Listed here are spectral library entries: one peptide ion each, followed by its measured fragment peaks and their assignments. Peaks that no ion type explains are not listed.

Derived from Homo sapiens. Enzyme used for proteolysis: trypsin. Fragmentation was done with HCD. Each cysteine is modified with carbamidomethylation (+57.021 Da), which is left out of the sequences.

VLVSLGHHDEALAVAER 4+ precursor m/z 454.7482
175.119 / 100 y1
185.165 / 63 a2
213.160 / 56 b2
286.151 / 14 y2-18
304.161 / 16 y2
375.198 / 87 y3
474.266 / 48 y4
544.278 / 26 b10^2
545.303 / 48 y5
579.798 / 41 b11^2
640.378 / 16 y6-18
752.877 / 11 y14^2
858.466 / 4 y8
973.495 / 7 y9
1087.555 / 3 b10
1110.543 / 7 y10
1158.589 / 10 b11
Probability correct: 99%

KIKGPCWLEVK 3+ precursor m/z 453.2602
129.102 / 100 y1-18
130.086 / 31 y1-17
147.113 / 45 y1
159.092 / 26 W immonium
228.170 / 4 y2-18
242.186 / 6 b2
243.134 / 8 int(LE)
246.181 / 31 y2
315.113 / 4 int(GPC)
357.213 / 8 y3-18
375.223 / 6 y3
447.585 / 20 precursor-17^3
488.308 / 12 y4
558.797 / 15 y9^2
615.339 / 11 y10^2
667.360 / 3 b6-17
674.387 / 10 y5
684.388 / 2 b6
834.417 / 6 y6
853.438 / 2 b7-17
870.462 / 3 b7
931.470 / 4 y7
970.479 / 3 y8-18
988.491 / 23 y8
1095.567 / 1 b9-17
1112.590 / 3 b9
Probability correct: 99%